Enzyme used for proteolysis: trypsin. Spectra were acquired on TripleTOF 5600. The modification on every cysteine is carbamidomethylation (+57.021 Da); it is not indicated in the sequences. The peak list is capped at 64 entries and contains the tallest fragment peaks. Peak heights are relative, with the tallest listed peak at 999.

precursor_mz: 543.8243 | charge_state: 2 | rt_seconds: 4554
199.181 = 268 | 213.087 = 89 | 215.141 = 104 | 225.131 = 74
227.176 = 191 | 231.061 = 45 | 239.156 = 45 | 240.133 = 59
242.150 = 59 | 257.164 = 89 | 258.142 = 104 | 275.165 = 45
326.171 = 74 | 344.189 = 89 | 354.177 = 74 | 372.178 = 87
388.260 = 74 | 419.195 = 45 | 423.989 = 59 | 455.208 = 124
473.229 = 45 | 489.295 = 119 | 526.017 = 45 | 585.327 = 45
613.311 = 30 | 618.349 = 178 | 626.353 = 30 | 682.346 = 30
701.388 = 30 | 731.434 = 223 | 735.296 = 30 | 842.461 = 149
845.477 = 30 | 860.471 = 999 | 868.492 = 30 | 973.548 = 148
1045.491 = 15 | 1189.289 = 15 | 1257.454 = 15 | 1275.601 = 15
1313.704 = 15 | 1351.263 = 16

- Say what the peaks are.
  {"199.181": "a2", "215.141": "int(TL)", "227.176": "b2", "242.150": "int(LQ)", "257.164": "y2-H2O", "258.142": "y2-NH3", "372.178": "int(ELE)", "388.260": "y3", "489.295": "y4", "618.349": "y5", "731.434": "y6", "842.461": "y7-H2O", "860.471": "y7", "973.548": "y8"}

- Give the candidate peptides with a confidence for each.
  LIELETLQK (confidence 99%)